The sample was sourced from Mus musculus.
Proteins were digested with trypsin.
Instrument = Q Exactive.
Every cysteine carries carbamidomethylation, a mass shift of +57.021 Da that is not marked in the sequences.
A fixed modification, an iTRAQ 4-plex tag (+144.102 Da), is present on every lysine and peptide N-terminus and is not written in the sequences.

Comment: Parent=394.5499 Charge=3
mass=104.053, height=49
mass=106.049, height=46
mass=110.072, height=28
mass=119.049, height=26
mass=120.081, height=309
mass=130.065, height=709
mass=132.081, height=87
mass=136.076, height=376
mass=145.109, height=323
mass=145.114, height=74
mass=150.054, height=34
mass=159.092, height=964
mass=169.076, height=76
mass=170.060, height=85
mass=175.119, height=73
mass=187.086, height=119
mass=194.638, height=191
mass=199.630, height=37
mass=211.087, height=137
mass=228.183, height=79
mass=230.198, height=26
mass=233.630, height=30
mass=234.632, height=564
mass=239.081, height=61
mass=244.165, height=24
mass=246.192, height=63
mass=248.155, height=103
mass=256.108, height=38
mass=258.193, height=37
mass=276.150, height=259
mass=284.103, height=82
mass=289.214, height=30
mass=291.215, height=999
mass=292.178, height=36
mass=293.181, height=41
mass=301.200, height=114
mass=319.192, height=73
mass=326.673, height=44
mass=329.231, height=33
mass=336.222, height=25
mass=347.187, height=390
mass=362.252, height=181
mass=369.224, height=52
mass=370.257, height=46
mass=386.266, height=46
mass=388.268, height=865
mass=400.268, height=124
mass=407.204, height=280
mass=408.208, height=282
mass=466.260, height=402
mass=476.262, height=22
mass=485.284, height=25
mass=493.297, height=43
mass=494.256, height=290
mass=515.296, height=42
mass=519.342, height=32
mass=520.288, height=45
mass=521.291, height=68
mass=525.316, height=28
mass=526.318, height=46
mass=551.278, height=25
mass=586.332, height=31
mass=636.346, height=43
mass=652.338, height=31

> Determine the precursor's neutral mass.
1180.628 Da, found by subtracting 1.00728 from the m/z and multiplying the difference by 3.

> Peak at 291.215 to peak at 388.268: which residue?
The separation is 97.053, consistent with proline (P) at residue mass 97.053.

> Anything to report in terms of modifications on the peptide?
Nope.

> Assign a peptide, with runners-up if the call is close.
MAFWNPK
P(correct): 85%

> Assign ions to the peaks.
104.053 → imm M
120.081 → imm F
145.109 → cleaved tag
159.092 → imm W
194.638 → y(2)^2
248.155 → a(1)
276.150 → b(1)
291.215 → y(1)
319.192 → a(2)
347.187 → b(2)
370.257 → y(2)-H2O
388.268 → y(2)
466.260 → a(3)
485.284 → y(3)-NH3
494.256 → b(3)